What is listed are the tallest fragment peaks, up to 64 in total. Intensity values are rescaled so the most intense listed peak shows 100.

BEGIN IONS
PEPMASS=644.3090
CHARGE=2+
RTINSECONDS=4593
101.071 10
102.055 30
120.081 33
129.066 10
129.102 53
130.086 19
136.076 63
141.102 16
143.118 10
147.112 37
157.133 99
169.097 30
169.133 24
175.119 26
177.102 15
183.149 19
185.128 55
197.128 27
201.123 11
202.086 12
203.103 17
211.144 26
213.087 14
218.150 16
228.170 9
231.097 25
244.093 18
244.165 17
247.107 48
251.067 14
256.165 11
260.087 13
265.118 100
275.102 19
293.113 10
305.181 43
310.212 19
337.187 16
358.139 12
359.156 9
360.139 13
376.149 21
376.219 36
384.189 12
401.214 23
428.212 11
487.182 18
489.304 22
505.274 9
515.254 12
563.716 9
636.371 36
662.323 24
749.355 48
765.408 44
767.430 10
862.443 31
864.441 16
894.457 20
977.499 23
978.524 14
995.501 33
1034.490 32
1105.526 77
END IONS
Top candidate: EYTEEFLASAK (near certain, 99%)
Modified residues: none
Formula: C58H86N12O21
Monoisotopic mass: 1286.6030 Da
Precursor mass error: +0.3 ppm
Bonds covered: 9 of 10
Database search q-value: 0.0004
Protein's organism: Chlorella vulgaris
Observed mass: 1286.603 Da
Order not shown by the fragments: E1-Y2
Interpreted peaks: 102.055 = a1, 120.081 = imm. F, 129.102 = y1-H2O, 130.086 = y1-NH3, 136.076 = imm. Y, 147.112 = y1, 201.123 = y2-NH3, 218.150 = y2, 265.118 = a2, 275.102 = b2-H2O, 293.113 = b2, 305.181 = y3, 360.139 = internal-TEE, 376.149 = b3-H2O, 376.219 = y4, 489.304 = y5, 636.371 = y6, 765.408 = y7, 894.457 = y8, 977.499 = y9-H2O, 995.501 = y9

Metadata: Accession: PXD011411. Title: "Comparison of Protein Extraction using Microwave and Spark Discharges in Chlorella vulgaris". Sample origin: Chlorella vulgaris. Experimental condition: material: whole cells; treatment: spark discharge; extract: pellet; time: directly processed. Proteins were proteolysed with trypsin. How were the spectra acquired? On Q Exactive, using HCD.